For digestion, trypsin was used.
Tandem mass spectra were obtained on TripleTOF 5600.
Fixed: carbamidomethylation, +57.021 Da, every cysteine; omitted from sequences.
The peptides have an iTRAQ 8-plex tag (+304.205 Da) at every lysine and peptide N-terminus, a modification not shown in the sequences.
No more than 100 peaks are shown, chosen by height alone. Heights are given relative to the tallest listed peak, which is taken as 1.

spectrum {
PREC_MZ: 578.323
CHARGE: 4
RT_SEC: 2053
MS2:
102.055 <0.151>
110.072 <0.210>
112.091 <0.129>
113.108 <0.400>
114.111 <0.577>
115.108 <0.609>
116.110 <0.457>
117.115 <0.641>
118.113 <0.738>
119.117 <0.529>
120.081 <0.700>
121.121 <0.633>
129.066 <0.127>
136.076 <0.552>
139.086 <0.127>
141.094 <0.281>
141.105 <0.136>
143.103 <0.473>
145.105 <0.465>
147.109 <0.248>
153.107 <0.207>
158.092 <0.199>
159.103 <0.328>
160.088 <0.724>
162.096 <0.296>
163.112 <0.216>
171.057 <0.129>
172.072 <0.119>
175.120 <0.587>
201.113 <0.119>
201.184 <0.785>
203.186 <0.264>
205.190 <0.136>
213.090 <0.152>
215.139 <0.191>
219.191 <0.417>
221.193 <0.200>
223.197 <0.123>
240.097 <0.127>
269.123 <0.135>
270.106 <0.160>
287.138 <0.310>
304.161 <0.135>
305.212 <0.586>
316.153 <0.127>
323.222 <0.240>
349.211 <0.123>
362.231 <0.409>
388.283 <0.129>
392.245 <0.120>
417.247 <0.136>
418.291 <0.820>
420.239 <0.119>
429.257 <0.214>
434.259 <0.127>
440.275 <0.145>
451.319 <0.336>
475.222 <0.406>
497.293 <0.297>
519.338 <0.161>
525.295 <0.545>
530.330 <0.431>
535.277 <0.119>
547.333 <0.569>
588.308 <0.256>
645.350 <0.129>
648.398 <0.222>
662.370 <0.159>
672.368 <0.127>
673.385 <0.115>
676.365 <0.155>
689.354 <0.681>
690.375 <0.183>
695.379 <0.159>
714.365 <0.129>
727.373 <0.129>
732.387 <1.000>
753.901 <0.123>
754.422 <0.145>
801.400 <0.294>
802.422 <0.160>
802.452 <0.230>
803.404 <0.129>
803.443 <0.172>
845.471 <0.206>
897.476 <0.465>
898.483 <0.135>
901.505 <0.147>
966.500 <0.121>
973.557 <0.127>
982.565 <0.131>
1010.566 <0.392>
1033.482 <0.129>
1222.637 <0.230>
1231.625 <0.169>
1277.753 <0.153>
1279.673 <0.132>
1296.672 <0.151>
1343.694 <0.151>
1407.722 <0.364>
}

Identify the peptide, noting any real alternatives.
  IEEQNDKISDLIER [almost certain, 99%]

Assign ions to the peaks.
175.12: y1; 304.16: y2; 417.25: y3; 530.33: y4; 645.35: y5; 732.39: y6; 845.47: y7; 1277.75: y8; 418.29: b1; 547.33: b2; 158.09: y1-NH3; 287.14: y2-NH3; 714.37: y6-H2O; 519.34: a2; 648.40: a3; 102.06: imm. E; 305.21: cleaved tag; 113.11: reporter ion; 114.11: reporter ion; 115.11: reporter ion; 116.11: reporter ion; 117.12: reporter ion; 118.11: reporter ion; 119.12: reporter ion; 121.12: reporter ion

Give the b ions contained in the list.
b1 and b2.